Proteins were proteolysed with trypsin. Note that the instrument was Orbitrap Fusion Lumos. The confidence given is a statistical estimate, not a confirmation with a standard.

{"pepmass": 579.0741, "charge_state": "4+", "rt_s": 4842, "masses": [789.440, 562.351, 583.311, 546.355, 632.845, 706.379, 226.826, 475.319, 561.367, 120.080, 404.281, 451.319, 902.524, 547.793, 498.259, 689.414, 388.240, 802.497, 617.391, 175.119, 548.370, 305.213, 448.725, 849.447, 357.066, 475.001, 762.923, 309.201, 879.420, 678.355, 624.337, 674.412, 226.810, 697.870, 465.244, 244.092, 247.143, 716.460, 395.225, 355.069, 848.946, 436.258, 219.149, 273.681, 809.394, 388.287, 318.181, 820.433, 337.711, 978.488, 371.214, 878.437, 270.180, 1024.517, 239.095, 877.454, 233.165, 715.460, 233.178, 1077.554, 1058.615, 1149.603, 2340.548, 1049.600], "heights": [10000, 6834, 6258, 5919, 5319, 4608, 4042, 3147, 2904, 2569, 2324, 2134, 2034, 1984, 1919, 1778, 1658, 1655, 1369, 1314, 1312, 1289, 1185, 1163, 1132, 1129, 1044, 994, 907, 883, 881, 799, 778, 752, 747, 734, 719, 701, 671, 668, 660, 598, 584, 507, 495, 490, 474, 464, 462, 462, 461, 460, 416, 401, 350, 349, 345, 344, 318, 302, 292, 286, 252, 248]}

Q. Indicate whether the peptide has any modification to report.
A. Yes, the peptide is modified: a TMTpro tag on the N-terminus.

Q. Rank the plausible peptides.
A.
1. (+304.21)-VAAAGDLFVAVVGHQADGRR (almost certain, 99%)

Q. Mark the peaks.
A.
- 120.080: Imm-F
- 175.119: y1
- 219.149: int. FV-28
- 244.092: int. AGD
- 247.143: int. FV
- 270.180: int. VAV
- 305.213: tag ion
- 318.181: int. FVA
- 371.214: y3-17
- 388.240: y3
- 404.281: b1
- 448.725: y8(2+)
- 475.319: b2
- 498.259: y9(2+)
- 546.355: b3
- 547.793: y10(2+)
- 583.311: y11(2+)
- 617.391: b4
- 624.337: y12-17(2+)
- 632.845: y12(2+)
- 674.412: b5
- 697.870: y13-17(2+)
- 706.379: y13(2+)
- 762.923: y14(2+)
- 789.440: b6
- 820.433: y15(2+)
- 848.946: y16(2+)
- 849.447: y16(2+) iso1
- 878.437: y8-18
- 879.420: y8-17
- 902.524: b7
- 978.488: y9-17
- 1049.600: b8
- 1077.554: y10-17

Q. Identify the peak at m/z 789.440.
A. The peak at m/z 789.440 belongs to b6, i.e. the first 6 residues (VAAAGD), charge 1+.

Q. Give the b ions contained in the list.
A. b1, b2, b3, b4, b5, b6, b7 and b8.